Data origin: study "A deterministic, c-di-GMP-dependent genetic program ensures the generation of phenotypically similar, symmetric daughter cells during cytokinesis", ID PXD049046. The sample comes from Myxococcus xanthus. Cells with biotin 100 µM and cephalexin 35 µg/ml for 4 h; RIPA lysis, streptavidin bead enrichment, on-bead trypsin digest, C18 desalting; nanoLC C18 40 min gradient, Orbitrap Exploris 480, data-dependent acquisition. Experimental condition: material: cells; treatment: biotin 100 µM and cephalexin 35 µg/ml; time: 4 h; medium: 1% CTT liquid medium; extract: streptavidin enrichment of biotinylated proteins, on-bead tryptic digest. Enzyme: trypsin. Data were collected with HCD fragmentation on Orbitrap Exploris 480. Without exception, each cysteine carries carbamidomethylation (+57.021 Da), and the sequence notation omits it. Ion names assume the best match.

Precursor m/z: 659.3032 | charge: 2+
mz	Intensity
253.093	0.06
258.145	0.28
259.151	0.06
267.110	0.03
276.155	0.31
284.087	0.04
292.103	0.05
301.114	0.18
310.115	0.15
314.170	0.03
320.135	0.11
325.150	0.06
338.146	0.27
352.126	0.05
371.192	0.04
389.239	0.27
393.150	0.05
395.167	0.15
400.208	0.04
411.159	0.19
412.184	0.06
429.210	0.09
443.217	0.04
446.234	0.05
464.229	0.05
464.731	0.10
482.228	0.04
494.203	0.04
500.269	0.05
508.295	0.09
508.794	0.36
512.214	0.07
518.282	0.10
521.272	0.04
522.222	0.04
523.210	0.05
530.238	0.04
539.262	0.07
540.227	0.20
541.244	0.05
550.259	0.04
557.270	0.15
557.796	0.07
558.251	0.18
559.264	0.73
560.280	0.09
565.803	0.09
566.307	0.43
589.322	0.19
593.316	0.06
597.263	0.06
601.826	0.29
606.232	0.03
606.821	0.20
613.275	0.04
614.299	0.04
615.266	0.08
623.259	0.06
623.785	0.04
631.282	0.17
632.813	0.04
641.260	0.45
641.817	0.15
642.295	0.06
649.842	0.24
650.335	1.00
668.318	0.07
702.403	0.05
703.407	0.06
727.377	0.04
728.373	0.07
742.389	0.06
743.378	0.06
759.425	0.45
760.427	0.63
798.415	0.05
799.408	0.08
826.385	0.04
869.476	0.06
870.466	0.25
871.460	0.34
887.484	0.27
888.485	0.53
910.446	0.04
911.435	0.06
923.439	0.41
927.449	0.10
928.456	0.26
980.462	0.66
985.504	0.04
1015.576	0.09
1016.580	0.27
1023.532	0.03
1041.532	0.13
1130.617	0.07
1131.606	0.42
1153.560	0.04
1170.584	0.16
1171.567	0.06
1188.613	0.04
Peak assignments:
320.14 → b3-H2O
338.15 → b3
395.17 → b4
550.26 → y11-H2O²⁺
559.26 → y11²⁺
615.27 → y12-NH3²⁺
623.79 → y12²⁺
668.32 → y6
826.39 → y8
923.44 → y9
980.46 → y10
Ranking:
1. AEHGPSASGMAFR	high, 99%
Theoretical neutral mass: 1316.5932 Da
Precursor mass error: -1.0 ppm
Matched intensity: 17%
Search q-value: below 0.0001
Measured neutral mass: 1316.592 Da
Residues the ladder does not order: S6-A7, S8-R13
Probable second peptide in the scan: NADKQGLAELEK (2+), giving y2 276.16, b3 301.11, y3 389.24, b4 429.21, y4 518.28, b5 557.27, y5 589.32, y6 702.40, b7 727.38, y7 759.43, b8 798.42, y8 887.48, b9 927.45, y9 1015.58